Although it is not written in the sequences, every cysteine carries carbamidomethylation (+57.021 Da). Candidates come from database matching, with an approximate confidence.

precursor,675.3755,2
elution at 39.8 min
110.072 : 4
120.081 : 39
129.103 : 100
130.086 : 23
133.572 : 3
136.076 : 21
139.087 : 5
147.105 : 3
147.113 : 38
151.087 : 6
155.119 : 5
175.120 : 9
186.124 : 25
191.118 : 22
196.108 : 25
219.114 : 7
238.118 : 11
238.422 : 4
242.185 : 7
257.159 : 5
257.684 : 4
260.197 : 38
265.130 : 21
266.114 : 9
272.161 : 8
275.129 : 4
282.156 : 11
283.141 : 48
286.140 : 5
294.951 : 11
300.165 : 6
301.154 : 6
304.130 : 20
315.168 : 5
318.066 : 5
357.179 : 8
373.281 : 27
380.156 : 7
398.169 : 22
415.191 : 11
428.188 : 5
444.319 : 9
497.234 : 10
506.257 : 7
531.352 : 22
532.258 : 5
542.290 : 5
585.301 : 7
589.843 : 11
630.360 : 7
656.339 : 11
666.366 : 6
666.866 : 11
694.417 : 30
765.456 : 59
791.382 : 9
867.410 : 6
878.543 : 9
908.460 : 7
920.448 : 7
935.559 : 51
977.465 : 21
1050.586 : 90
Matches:
- NGKDGLAYSALLK [very strong]
Chemical formula: C60H100N16O19 | Calculated monoisotopic mass: 1348.7351 Da | Precursor error: +1.0 ppm | Share of listed intensity explained: 71% | Bonds covered: 11 of 12 | Observed mass: 1348.736 Da | Order not shown by the fragments: N1-G2
Fragment ions:
y1-H2O	129.103
y1-NH3	130.086
imm(Y)	136.076
y1	147.113
internal GK	186.124
y2-H2O	242.185
y2	260.197
internal SAL	272.161
b3-H2O	282.156
b3-NH3	283.141
internal DGL	286.140
b3	300.165
internal GKD	301.154
internal DGLA	357.179
y3	373.281
b4-NH3	398.169
b4	415.191
y4	444.319
y5	531.352
b6	585.301
y11++	589.843
b7	656.339
precursor-H2O++	666.366
precursor-NH3++	666.866
y6	694.417
y7	765.456
y8	878.543
y9	935.559
b10	977.465
y10	1050.586

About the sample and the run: The sample was sourced from Homo sapiens. Fragmentation mode: HCD.